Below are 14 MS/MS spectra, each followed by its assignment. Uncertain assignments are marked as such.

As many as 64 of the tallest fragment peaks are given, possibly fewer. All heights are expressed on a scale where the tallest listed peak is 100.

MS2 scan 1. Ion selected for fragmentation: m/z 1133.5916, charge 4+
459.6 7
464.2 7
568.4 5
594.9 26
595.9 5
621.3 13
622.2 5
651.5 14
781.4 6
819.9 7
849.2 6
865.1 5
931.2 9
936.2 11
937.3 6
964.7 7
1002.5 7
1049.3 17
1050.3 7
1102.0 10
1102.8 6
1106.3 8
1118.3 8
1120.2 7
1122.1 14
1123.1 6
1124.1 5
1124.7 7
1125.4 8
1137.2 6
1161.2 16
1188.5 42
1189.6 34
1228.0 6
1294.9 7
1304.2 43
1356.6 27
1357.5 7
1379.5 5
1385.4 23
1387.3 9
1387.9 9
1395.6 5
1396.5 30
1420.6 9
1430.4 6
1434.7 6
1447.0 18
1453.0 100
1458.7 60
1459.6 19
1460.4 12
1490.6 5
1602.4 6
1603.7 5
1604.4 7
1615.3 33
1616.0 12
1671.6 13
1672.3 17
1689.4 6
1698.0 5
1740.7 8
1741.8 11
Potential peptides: {"[TMT6plex]-FSPSSNSISSTSNLTPTFRPSSSIQQMEIPLK[TMT6plex]PAYDR via the M+2 peak": 0.85, "[TMT6plex]-FSPSSNSISSTSNLTPTFRPSSSIQQ[Deamidated]MEIPLK[TMT6plex]PAYDR via the M+1 peak": 0.10}
The 1 Da shift has two readings: isotope or deamidation.
Chemical formula: C193[13C]8H320N50[15N]2O64S
Intensity explained: 36%
Protein match: Protein TANC2 (Tanc2, A2A690)
Labelled peaks, assuming the first:
y8 1188.5
y8 isotope 1189.6
b28²⁺ 1615.3
b24²⁺ 1356.6
y8²⁺ 594.9
b8 1049.3
y29³⁺ or b20-NH3²⁺ 1161.2
y9²⁺ 651.5
y5 621.3
b29²⁺ or y12-H2O 1671.6
b7 936.2
b25²⁺ 1420.6
b9-H2O 1118.3
y29²⁺ 1740.7
b8 isotope 1050.3
b2 464.2
y11²⁺ 781.4
b6 849.2
b7 isotope 937.3
y22²⁺ 1395.6
y5 isotope 622.2

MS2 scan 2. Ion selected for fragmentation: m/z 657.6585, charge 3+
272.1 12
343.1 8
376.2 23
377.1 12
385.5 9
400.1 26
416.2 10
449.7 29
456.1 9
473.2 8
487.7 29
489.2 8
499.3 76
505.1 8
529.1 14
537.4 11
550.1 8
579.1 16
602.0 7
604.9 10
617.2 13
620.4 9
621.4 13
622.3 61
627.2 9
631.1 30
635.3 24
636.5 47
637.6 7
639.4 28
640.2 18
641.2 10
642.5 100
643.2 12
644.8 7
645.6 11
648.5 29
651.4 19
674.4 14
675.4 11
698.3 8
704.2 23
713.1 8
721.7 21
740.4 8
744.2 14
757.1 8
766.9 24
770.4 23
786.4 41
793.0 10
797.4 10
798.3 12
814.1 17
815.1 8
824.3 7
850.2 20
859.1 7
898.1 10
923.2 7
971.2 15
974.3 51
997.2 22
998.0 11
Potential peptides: {"[TMT6plex]-WPQEQVC[Carbamidomethyl]N[Deamidated]GLEQPR": 0.90}
Chemical formula: C82[13C]4H132N23[15N]O27S
Intensity explained: 44%
Protein match: Amyloid-beta A4 precursor protein-binding family A member 2 (Apba2, P98084)
Labelled peaks:
y5 642.5
b6²⁺ 499.3
y8 974.3
b8²⁺ 636.5
b11²⁺ 786.4
y8²⁺ 487.7
y3 400.1
b4 770.4
b6 997.2
b10²⁺ 721.7
y7 814.1
y4 529.1
y2 272.1
y9²⁺ 537.4
b6 isotope 998.0
b1 416.2
y7 isotope 815.1

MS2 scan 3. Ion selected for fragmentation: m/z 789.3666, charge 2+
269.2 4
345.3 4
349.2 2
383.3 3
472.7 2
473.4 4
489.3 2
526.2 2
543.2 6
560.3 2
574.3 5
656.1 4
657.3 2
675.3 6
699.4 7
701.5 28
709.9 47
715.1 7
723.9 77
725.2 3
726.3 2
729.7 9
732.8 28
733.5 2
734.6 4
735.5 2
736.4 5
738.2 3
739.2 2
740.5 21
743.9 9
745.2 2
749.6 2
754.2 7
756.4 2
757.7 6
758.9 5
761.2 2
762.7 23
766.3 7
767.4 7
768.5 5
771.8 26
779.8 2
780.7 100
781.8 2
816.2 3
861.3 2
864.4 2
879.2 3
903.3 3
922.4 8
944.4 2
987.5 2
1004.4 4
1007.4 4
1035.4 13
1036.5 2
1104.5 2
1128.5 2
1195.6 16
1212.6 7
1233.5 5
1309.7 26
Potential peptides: {"[TMT6plex]-DTQTSC[Carbamidomethyl]LC[Carbamidomethyl]NHL": 0.99}
Chemical formula: C60[13C]4H105N18[15N]O23S2
Intensity explained: 47%
Protein match: Adhesion G-protein coupled receptor G1 (Adgrg1, Q8K209)
Labelled peaks:
precursor-H2O²⁺ 780.7
b10²⁺ 723.9
b9 1309.7
b8 1195.6
b7 1035.4
b6 922.4
y4 543.2
b4 675.3
y10 1233.5
b3 574.3
y2 269.2
b1 345.3
y8 1004.4
y7 903.3
y3 383.3
y4-NH3 526.2
b7 isotope 1036.5

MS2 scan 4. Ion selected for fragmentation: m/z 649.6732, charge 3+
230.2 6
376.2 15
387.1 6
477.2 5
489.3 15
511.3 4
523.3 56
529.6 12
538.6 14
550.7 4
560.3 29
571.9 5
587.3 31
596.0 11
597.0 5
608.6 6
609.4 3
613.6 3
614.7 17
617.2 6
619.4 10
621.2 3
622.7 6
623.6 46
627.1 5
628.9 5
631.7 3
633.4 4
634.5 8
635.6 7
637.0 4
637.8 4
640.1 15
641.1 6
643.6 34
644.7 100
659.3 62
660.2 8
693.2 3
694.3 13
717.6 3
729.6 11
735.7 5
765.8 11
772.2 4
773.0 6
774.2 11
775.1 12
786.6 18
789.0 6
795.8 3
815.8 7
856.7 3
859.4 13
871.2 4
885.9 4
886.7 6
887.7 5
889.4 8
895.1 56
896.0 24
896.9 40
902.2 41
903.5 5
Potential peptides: {"[TMT6plex]-SC[Carbamidomethyl]YFDRDDVALK[TMT6plex]": 0.99}
Chemical formula: C80[13C]8H137N19[15N]2O26S
Intensity explained: 55%
Protein match: Ferritin heavy chain (Fth1, P09528)
Labelled peaks:
b8²⁺ 644.7
y4 659.3
y7²⁺ 523.3
b5 902.2
precursor-H2O³⁺ 643.6
b7²⁺ 587.3
y3 560.3
b11²⁺ 786.6
y1 376.2
y2 489.3
b3 640.1
b9²⁺ 694.3
b6²⁺ 529.6
b10²⁺ 729.6
y5 774.2
y4 isotope 660.2
y6 889.4
y11²⁺ 815.8
b3 isotope 641.1
y10²⁺ 735.7
b2 477.2

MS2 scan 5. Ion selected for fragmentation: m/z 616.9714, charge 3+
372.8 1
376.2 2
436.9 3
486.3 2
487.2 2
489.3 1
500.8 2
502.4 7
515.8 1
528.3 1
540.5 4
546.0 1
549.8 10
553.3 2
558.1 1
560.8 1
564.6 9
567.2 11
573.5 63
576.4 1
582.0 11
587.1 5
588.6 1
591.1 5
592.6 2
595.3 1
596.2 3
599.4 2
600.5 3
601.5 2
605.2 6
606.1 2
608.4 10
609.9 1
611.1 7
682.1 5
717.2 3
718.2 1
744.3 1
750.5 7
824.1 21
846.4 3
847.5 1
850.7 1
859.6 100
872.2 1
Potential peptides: {"K[TMT6plex]QEEQMETEHFAL": 0.75, "[TMT6plex]-KQEEQMETEHFAL": 0.20}
These differ only in where the modification sits.
Protein match: PC4 and SFRS1-interacting protein (Psip1, A2BI12)
Labelled peaks, assuming the first:
b12²⁺ 859.6
b12³⁺ 573.5
b11²⁺ 824.1
b7²⁺ 567.2
b11³⁺ 549.8
b8-H2O²⁺ 608.4
precursor-H2O³⁺ 611.1
b10²⁺ 750.5
b6²⁺ 502.4
b5²⁺ 436.9
y7 846.4
y6 717.2
y9²⁺ 553.3
y6 isotope 718.2
y7 isotope 847.5

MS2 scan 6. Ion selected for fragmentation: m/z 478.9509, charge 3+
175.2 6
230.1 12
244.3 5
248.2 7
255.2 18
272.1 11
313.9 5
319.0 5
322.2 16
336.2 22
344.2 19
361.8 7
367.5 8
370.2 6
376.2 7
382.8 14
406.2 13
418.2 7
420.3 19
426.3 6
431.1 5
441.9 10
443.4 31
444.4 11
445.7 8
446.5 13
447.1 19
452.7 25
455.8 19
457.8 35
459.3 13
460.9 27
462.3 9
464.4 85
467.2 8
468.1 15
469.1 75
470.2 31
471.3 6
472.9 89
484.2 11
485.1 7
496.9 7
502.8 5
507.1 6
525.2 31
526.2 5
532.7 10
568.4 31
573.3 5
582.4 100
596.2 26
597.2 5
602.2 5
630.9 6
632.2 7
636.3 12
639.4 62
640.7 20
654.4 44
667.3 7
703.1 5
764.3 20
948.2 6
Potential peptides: {"[TMT6plex]-RTPSPAAGPVPR": 0.99}
Chemical formula: C60[13C]4H108N19[15N]O17
Intensity explained: 37%
Protein match: Inactive phospholipase C-like protein 2 (Plcl2, Q8K394)
Labelled peaks:
b10²⁺ 582.4
precursor-H2O³⁺ 472.9
y5 525.2
y6 596.2
b4²⁺ 336.2
y8 764.3
b7²⁺ 455.8
b6²⁺ 420.3
y4 468.1
y8²⁺ 382.8
a2 459.3
b8²⁺ 484.2
y2 272.1
b9²⁺ 532.7
y7 667.3
y1 175.2
b11²⁺ 630.9
y9²⁺ 426.3
y10 948.2
b2²⁺ 244.3
y6 isotope 597.2
y5 isotope 526.2

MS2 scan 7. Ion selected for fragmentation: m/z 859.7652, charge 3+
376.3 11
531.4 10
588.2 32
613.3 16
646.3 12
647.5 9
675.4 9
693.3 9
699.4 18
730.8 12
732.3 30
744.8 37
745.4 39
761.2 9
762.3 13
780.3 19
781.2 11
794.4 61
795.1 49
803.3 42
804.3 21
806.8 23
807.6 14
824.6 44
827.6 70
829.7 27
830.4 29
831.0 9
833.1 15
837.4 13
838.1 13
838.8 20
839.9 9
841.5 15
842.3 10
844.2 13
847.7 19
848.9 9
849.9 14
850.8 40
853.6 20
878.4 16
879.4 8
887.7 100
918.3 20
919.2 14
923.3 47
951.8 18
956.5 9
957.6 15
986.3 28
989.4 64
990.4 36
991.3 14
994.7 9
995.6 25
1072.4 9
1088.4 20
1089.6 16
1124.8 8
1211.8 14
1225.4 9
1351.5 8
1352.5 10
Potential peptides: {"[TMT6plex]-VTGVYELSLC[Carbamidomethyl]HVADAGSPGMQR via the M+1 peak": 0.99}
Chemical formula: C107[13C]4H179N30[15N]O35S2
Intensity explained: 49%
Protein match: Kinesin-like protein KIF1A (Kif1a, P33173)
Labelled peaks:
b14²⁺ 887.7
y10 989.4
b12²⁺ 794.4
b15²⁺ 923.3
y8 803.3
b11²⁺ 745.4
y10 isotope 990.4
y5 588.2
y7 732.3
b13²⁺ 830.4
y8 isotope 804.3
y9 918.3
precursor-H2O³⁺ 853.6
y11 1088.4
b6 878.4
y11 isotope 1089.6
y12²⁺ 613.3
y9 isotope 919.2
y16²⁺ 849.9
y12 1225.4
y6 675.4
y13²⁺ 693.3
b10 1351.5
y21²⁺ 1124.8
b6 isotope 879.4

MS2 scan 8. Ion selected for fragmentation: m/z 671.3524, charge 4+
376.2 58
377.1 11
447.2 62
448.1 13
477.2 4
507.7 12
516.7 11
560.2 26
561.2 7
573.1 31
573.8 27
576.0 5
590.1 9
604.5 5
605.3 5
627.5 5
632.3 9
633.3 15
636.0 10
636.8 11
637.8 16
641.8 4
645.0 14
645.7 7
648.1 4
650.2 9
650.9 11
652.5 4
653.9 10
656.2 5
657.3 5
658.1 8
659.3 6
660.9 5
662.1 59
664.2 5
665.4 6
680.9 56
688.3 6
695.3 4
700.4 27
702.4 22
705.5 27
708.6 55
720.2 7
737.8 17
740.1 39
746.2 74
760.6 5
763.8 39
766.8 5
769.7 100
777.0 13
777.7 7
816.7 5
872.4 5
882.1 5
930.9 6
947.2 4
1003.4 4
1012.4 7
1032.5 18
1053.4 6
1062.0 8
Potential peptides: {"[TMT6plex]-GSSEPDTEIQSGGGTEVYVLAK[TMT6plex]": 0.99}
Chemical formula: C110[13C]8H190N26[15N]2O42
Intensity explained: 49%
Labelled peaks:
y13²⁺ 769.7
y2 447.2
y11²⁺ 662.1
y1 376.2
b11²⁺ 680.9
y12²⁺ 705.5
b12-H2O²⁺ 700.4
y3 560.2
b8 or y7-H2O 1032.5
b13²⁺ 737.8
y10²⁺ 633.3
y2 isotope 448.1
y1 isotope 377.1
b4 590.1
b19²⁺ 1062.0
y3 isotope 561.2
b18²⁺ 1012.4
b17²⁺ 930.9

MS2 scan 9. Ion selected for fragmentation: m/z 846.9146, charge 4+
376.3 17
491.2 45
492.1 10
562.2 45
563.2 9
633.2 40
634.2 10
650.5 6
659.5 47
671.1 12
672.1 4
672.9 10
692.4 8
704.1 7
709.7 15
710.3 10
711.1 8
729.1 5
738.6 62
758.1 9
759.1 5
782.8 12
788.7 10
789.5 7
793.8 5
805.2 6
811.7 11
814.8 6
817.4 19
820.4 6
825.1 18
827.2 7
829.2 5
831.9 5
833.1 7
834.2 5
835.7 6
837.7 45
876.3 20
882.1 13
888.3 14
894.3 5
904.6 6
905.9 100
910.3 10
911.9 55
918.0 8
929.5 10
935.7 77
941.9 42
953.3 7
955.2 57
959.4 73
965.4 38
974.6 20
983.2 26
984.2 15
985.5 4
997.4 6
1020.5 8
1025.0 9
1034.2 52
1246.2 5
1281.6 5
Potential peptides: {"[TMT6plex]-DYYSPQPYTGYEGGTGTPSGTVATAAADK[TMT6plex] via the M+1 peak": 0.99}
Chemical formula: C144[13C]8H225N33[15N]2O52
Intensity explained: 46%
Protein match: Retinoic acid-induced protein 1 (Rai1, Q61818)
Labelled peaks:
y14²⁺ 738.6
b15²⁺ 955.2
b17²⁺ 1034.2
y12²⁺ 659.5
y2 491.2
y3 562.2
y4 633.2
b6 or b16²⁺ 983.2
y7 876.3
y16²⁺ 817.4
y1 376.3
y13²⁺ 709.7
b3 671.1
b11²⁺ 782.8
y15²⁺ 788.7
y4 isotope 634.2
y2 isotope 492.1
y18²⁺ 910.3
b4 758.1
b17-H2O²⁺ 1025.0
y3 isotope 563.2
y20²⁺ 1020.5
a5 827.2
y5 704.1
y6 805.2
b4 isotope 759.1
b3 isotope 672.1

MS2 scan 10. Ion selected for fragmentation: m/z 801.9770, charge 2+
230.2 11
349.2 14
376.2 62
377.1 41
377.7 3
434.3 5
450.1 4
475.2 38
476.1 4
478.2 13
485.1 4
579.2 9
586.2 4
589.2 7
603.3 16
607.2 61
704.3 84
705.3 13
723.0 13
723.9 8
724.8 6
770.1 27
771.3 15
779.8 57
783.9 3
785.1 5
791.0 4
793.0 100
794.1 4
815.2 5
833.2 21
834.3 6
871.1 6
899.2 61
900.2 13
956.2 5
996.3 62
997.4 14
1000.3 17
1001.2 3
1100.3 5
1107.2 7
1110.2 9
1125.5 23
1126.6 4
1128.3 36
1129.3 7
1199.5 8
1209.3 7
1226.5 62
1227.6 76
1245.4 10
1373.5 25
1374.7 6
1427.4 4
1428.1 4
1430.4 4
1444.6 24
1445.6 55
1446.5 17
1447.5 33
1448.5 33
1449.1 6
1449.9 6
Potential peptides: no peptide assigned

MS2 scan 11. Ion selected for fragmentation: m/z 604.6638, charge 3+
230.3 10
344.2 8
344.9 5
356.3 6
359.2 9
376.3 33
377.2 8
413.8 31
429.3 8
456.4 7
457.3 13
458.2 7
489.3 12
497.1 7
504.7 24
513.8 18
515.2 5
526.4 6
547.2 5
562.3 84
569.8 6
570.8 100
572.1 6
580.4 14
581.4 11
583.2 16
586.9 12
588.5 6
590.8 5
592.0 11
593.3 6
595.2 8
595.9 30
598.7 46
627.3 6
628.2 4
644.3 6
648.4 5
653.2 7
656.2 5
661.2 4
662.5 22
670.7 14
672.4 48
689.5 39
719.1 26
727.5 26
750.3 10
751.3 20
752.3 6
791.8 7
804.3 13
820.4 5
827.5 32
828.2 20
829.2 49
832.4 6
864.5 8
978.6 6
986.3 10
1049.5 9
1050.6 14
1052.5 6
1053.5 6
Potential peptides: {"[TMT6plex]-ELAEAQDDSILK[TMT6plex] and a sodium ion in place of a proton (+21.982 Da), position not fixed by the fragments": 0.90}
Protein match: ATP synthase F(0) complex subunit e, mitochondrial (Atp5me, Q06185)
Labelled peaks:
y8²⁺ 570.8
b8²⁺ 562.3
b4 672.4
precursor-H2O³⁺ 598.7
y4 689.5
y1 376.3
y5²⁺ 413.8
y11²⁺ 727.5
b11²⁺ 719.1
y10²⁺ 670.7
y2 489.3
b1 359.2
y1 isotope 377.2

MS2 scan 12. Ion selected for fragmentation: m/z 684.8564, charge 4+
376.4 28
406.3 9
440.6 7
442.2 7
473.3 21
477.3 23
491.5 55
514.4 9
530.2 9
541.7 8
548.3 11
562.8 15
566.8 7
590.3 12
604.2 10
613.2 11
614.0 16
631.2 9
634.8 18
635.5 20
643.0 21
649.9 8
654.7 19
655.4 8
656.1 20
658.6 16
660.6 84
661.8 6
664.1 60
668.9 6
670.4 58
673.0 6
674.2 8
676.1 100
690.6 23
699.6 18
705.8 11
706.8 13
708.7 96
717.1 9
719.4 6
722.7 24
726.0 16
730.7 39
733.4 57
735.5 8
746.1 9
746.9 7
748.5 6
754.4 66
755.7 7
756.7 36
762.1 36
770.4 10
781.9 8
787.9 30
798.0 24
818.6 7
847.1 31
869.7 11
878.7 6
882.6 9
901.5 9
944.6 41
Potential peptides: {"[TMT6plex]-QADVPAAVTDAAATTPAAEDAATK[TMT6plex] and a sodium ion in place of a proton (+21.982 Da), position not fixed by the fragments": 0.90}
Protein match: Neuromodulin (Gap43, P06837)
Labelled peaks:
y11²⁺ 664.1
b12²⁺ 670.4
b14²⁺ or y5 756.7
y1 376.4
y2 477.3
y12²⁺ 699.6
y3 548.3
y14²⁺ 770.4
b7 882.6
y8²⁺ 514.4
y16²⁺ 878.7

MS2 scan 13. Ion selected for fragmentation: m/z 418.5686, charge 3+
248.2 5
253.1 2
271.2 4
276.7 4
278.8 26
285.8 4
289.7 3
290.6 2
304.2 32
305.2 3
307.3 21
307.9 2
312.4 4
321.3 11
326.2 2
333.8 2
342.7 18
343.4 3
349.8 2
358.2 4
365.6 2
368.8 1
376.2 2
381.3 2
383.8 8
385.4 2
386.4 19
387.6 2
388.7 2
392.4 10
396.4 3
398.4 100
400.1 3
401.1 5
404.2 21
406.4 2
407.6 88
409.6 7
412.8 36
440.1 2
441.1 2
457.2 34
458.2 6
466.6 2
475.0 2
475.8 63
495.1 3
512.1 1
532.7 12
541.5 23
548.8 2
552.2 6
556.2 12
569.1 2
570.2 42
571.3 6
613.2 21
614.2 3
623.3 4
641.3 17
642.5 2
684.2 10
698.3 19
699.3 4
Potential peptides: {"[TMT6plex]-RAIAGDEHR": 0.95}
Chemical formula: C49[13C]4H89N18[15N]O16
Intensity explained: 50%
Protein match: Serine/threonine-protein phosphatase 5 (Ppp5c, Q60676)
Labelled peaks:
b6²⁺ 407.6
b3 570.2
precursor-H2O³⁺ 412.8
b2 457.2
y4²⁺ 278.8
y5²⁺ 307.3
y5 613.2
b5 698.3
y6²⁺ 342.7
b4 641.3
y4 556.2
b4²⁺ 321.3
y6 684.2
b2 isotope 458.2
b3 isotope 571.3
b4-H2O 623.3
a1 358.2
b5 isotope 699.3
y5 isotope 614.2
b4 isotope 642.5

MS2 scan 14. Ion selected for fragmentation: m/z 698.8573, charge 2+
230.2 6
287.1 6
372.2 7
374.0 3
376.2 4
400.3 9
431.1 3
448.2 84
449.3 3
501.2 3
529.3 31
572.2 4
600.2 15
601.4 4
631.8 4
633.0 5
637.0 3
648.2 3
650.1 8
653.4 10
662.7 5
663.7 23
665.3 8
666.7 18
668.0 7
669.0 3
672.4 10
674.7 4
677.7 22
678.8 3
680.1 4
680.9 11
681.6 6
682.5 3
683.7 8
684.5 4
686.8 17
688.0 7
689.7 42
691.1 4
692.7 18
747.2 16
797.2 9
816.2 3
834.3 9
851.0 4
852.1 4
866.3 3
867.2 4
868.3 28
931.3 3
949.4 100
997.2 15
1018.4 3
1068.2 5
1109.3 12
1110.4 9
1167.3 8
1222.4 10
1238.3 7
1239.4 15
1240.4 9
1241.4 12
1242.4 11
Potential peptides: {"[TMT6plex]-GIEAFSDC[Carbamidomethyl]LR": 0.99}
Chemical formula: C57[13C]4H98N15[15N]O19S
Intensity explained: 56%
Protein match: D-beta-hydroxybutyrate dehydrogenase, mitochondrial (Bdh1, Q80XN0)
Labelled peaks:
b7 949.4
y3 448.2
precursor-H2O²⁺ 689.7
b3 529.3
y7 868.3
b5 747.2
y8 997.2
b4 600.2
b8 1109.3
b9 1222.4
b6 834.3
b2 400.3
y6 797.2
y5 650.1
a2 372.2
b1 287.1
a4 572.2
y3-NH3 431.1
b7-H2O 931.3
y3 isotope 449.3
a3 501.2
b6-H2O 816.2

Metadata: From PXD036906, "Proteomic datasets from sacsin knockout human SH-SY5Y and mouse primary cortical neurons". Organism: Mus musculus. For digestion, trypsin was used. The fragmentation method was CID. Expect fragment mass errors of up to 0.5 m/z.